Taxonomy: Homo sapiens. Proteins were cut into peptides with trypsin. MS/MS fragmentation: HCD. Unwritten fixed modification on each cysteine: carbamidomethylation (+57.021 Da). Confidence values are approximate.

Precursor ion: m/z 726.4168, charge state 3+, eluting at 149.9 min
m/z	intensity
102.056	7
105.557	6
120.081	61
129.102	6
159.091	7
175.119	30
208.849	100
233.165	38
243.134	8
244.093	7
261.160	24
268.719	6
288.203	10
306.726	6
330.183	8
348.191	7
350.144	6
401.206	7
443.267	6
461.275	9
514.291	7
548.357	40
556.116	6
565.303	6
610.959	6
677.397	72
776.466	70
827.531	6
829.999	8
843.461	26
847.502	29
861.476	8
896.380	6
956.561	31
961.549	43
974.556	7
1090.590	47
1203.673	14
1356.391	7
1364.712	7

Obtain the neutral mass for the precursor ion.
2176.229 Da, found by subtracting 1.00728 from the m/z and multiplying the difference by 3.

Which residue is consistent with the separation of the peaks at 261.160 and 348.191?
Gap 87.031: serine (S), residue mass 87.032.

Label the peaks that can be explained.
mz,ion
677.40,y5
776.47,y6
120.08,F immonium
1090.59,y9
961.55,y8
548.36,y4
233.17,a2
175.12,y1
847.50,y7
843.46,b8-H2O
261.16,b2
1203.67,y10
288.20,y2
461.28,b4
861.48,b8
330.18,b3-H2O
243.13,internal EI
102.06,E immonium
348.19,b3
974.56,b9
401.21,internal LGTE
244.09,internal EN
443.27,b4-H2O

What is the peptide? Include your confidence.
  FLSLLGTEIIENAVEFILR	high, 99%

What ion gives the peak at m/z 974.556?
The peak at m/z 974.556 is the ion b9, which here means the first 9 residues (FLSLLGTEI), charge 1+.

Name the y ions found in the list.
y1, y2, y4, y5, y6, y7, y8, y9 and y10.

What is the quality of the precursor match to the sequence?
With a calculated m/z of 726.4121, the error comes to +6.5 ppm.

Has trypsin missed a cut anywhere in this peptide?
No, none.